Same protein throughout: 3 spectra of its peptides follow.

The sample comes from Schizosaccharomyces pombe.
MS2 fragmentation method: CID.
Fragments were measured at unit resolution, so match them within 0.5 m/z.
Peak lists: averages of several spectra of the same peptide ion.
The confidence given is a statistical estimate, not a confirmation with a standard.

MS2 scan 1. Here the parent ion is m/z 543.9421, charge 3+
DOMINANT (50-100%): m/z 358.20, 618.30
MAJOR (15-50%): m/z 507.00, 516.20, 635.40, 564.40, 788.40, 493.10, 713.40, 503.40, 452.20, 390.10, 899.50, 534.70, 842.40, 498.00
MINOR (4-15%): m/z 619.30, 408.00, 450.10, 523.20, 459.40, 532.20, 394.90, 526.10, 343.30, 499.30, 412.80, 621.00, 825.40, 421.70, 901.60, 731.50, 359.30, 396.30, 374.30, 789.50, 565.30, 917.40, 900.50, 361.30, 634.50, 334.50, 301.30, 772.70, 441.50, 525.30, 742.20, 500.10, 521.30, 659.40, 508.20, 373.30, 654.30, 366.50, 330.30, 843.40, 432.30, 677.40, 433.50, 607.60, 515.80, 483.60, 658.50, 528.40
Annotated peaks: 390.10 (y3), 503.40 (y4), 618.30 (y5), 731.50 (y6), 788.40 (y7), 394.90 (y7^2+), 917.40 (y8), 459.40 (y8^2+), 516.20 (y9^2+), 713.40 (b6), 842.40 (b7), 421.70 (b7^2+), 899.50 (b8), 507.00 (b9^2+), 564.40 (b10^2+), 621.00 (b11^2+), 412.80 (b7-H2O^2+), 619.30 (y5 13C), 789.50 (y7 13C), 843.40 (b7 13C), 900.50 (b8 13C)
Peptide call: SLHDFIEGLDLNEK
Reliability: 0.99

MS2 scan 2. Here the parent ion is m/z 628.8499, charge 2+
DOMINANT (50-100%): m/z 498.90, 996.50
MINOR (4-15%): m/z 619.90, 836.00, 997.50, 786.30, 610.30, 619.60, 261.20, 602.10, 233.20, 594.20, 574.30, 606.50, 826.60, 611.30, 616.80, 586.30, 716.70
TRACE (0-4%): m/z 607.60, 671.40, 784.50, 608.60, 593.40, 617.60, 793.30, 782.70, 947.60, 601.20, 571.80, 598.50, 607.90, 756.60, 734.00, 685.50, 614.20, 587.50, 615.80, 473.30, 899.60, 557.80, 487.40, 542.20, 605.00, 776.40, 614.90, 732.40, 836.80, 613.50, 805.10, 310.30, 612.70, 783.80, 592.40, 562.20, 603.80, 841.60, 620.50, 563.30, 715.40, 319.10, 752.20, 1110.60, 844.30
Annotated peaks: 473.30 (y3), 586.30 (y4), 899.60 (y7), 996.50 (y8), 498.90 (y8^2+), 261.20 (b2), 542.20 (b5), 671.40 (b6), 784.50 (b7), 947.60 (b8), 1110.60 (b9), 233.20 (a2), 619.90 (precursor-H2O^2+), 997.50 (y8 13C)
Peptide call: LFPLAELYYK
Reliability: 0.99

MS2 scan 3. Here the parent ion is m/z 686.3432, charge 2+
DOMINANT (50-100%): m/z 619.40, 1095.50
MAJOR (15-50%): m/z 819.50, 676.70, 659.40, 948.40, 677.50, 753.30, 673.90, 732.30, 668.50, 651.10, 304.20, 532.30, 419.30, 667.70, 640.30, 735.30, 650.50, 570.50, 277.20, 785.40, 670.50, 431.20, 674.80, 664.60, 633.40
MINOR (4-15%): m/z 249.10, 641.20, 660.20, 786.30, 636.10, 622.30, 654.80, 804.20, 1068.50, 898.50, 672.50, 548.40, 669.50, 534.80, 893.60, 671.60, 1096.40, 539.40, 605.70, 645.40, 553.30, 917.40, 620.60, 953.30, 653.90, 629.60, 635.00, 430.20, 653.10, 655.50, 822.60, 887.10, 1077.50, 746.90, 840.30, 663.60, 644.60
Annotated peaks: 304.20 (y2), 419.30 (y3), 532.30 (y4), 619.40 (y5), 732.30 (y6), 819.50 (y7), 948.40 (y8), 1095.50 (y9), 548.40 (y9^2+), 277.20 (b2), 553.30 (b4), 640.30 (b5), 753.30 (b6), 840.30 (b7), 1068.50 (b9), 1077.50 (y9-H2O), 622.30 (b5-H2O), 735.30 (b6-H2O), 249.10 (a2), 620.60 (y5 13C), 1096.40 (y9 13C)
Peptide call: IYFESLSLDER
Reliability: 0.99

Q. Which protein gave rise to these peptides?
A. Mst2 complex subunit nto1 (nto1, O74759).

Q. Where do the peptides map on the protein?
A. LFPLAELYYK (375-384), IYFESLSLDER (623-633), SLHDFIEGLDLNEK (672-685).

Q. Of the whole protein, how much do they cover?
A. 35 of 767 residues, which is 5%.